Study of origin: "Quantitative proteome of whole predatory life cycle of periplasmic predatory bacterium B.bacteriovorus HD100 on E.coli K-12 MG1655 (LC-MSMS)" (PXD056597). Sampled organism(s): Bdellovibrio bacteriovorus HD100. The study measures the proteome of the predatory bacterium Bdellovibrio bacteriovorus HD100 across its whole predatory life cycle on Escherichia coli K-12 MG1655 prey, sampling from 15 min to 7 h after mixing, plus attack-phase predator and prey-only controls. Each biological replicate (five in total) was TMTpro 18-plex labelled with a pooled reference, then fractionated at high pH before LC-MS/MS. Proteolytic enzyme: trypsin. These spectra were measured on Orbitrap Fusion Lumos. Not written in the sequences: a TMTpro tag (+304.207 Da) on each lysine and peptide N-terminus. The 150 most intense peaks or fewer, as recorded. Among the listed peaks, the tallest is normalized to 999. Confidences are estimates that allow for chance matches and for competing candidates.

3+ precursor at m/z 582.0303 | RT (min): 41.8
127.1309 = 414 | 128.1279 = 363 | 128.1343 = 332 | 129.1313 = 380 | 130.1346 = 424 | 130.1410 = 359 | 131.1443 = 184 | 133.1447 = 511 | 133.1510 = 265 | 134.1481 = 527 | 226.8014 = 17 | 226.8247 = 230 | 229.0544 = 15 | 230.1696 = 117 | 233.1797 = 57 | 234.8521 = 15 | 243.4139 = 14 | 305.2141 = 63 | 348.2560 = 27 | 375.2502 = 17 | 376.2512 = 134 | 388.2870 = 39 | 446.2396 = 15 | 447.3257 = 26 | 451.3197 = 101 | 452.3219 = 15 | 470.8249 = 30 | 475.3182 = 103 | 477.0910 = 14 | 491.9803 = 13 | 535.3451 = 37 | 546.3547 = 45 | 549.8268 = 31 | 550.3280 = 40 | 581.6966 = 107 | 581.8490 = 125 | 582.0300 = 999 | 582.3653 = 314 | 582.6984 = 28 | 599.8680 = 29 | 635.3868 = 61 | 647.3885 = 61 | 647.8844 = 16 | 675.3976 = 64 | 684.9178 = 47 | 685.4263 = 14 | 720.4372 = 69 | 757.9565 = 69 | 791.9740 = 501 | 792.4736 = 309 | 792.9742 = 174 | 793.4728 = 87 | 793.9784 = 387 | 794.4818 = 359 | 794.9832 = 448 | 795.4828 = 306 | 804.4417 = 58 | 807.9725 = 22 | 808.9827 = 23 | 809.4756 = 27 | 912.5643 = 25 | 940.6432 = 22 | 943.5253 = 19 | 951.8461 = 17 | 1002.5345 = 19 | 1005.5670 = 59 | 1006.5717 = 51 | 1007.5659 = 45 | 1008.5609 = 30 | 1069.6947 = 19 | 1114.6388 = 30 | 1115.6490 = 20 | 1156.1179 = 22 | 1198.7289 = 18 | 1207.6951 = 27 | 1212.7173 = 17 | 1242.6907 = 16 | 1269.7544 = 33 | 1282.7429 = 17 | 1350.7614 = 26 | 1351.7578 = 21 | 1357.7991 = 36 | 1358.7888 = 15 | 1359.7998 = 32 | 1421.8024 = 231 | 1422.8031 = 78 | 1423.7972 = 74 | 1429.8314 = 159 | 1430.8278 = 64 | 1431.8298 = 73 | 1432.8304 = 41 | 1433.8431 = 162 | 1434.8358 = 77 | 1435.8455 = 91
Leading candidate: AVAEEGKK (firm)
Mods: only the fixed ones
Elemental formula: C59[13C]21H137N13[15N]6O22
Calculated monoisotopic mass: 1743.0712 Da
Precursor error: -1.2 ppm
Labelled peaks:
| m/z | ion |
|---|---|
| 127.1309 | reporter ion |
| 128.1279 | reporter ion |
| 128.1343 | reporter ion |
| 129.1313 | reporter ion |
| 130.1346 | reporter ion |
| 130.1410 | reporter ion |
| 131.1443 | reporter ion |
| 133.1447 | reporter ion |
| 133.1510 | reporter ion |
| 134.1481 | reporter ion |
| 305.2141 | tag ion |
| 348.2560 | a(1) |
| 376.2512 | b(1) |
| 447.3257 | a(2) |
| 451.3197 | y(1) |
| 452.3219 | y(1) isotope |
| 470.8249 | y(3)++ |
| 475.3182 | b(2) |
| 535.3451 | y(4)++ |
| 546.3547 | b(3) |
| 582.0300 | p+++ |
| 582.3653 | p+++ isotope |
| 582.6984 | p+++ 2nd isotope |
| 599.8680 | y(5)++ |
| 635.3868 | y(6)++ |
| 647.3885 | b(7)++ |
| 647.8844 | b(7)++ isotope |
| 675.3976 | b(4) |
| 684.9178 | y(7)++ |
| 804.4417 | b(5) |
| 940.6432 | y(3) |
| 1069.6947 | y(4) |
| 1198.7289 | y(5) |
| 1269.7544 | y(6) |